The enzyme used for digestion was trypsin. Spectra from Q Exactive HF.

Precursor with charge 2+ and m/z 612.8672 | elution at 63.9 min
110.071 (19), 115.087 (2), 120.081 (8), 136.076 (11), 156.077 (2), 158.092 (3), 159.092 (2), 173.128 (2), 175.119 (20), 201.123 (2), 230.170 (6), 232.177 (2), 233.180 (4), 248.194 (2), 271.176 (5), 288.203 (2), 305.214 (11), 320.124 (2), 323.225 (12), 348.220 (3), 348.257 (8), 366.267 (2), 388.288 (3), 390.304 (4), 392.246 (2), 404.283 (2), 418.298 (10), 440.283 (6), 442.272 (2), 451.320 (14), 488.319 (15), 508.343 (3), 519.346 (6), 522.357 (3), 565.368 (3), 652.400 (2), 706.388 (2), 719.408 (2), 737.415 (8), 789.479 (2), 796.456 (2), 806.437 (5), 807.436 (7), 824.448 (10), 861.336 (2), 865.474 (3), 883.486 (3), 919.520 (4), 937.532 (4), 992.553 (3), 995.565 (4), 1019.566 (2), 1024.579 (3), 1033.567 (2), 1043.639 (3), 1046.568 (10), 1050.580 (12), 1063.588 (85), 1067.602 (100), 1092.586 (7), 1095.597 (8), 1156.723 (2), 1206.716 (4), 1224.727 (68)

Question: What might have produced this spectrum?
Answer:
1) [+304.2071]-ITW[+31.9898]SIIR - very likely

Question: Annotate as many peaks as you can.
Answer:
y1-NH3: 158.092
immonium W: 159.092
y1: 175.119
y2-NH3: 271.176
y2: 288.203
intact tag: 305.214
a1: 390.304
b1: 418.298
y4: 488.319
b2: 519.346
y5: 706.388
b3-H2O: 719.408
b3: 737.415
a4: 796.456
b4-H2O: 806.437
y6: 807.436
b4: 824.448
b5-H2O: 919.520
b5: 937.532
precursor: 1224.727